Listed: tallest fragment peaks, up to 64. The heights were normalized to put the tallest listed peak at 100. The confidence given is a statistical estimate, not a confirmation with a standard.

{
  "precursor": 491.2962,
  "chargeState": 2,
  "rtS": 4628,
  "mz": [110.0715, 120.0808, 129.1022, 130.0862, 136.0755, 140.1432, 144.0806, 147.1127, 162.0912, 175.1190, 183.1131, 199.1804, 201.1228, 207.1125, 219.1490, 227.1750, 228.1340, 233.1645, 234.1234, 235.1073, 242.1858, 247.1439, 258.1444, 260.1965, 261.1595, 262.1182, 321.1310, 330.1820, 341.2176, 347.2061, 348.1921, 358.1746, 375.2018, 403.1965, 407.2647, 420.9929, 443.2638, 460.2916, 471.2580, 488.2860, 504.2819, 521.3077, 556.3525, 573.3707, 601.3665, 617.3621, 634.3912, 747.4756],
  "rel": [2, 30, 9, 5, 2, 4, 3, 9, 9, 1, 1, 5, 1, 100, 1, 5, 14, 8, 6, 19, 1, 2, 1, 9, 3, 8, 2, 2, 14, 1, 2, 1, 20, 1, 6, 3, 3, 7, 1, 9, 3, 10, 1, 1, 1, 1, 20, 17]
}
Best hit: SFILNFIK (prob. 90%)
Modified residues: none
Formula: C49H76N10O11
Monoisotopic mass: 980.5695 Da
Intensity explained: 85%
Bond coverage: 6 of 7
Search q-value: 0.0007
Measured neutral mass: 980.578 Da
Stretches of unproven order: S1-F2
Labelled peaks: {"immonium F": 120.0808, "y1-H2O": 129.1022, "y1-NH3": 130.0862, "y1": 147.1127, "internal IL-CO": 199.1804, "a2": 207.1125, "internal IL": 227.1750, "internal LN": 228.1340, "internal NF-CO": 234.1234, "b2": 235.1073, "y2-H2O": 242.1858, "y2": 260.1965, "y4²⁺": 261.1595, "internal NF": 262.1182, "b3-H2O": 330.1820, "internal ILN": 341.2176, "b3": 348.1921, "internal LNF": 375.2018, "y3": 407.2647, "b4-H2O": 443.2638, "internal FILN": 488.2860, "y4-NH3": 504.2819, "y4": 521.3077, "y5-NH3": 617.3621, "y5": 634.3912, "y6": 747.4756}

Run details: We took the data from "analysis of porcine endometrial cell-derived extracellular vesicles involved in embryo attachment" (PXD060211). The sample under study is from Sus scrofa domesticus. Recorded for this sample: strain: primary endometrial cells; material: extracellular vesicles from cell culture medium; medium: DMEM without fetal bovine serum. Proteolysis was carried out with trypsin. The data come from Q Exactive.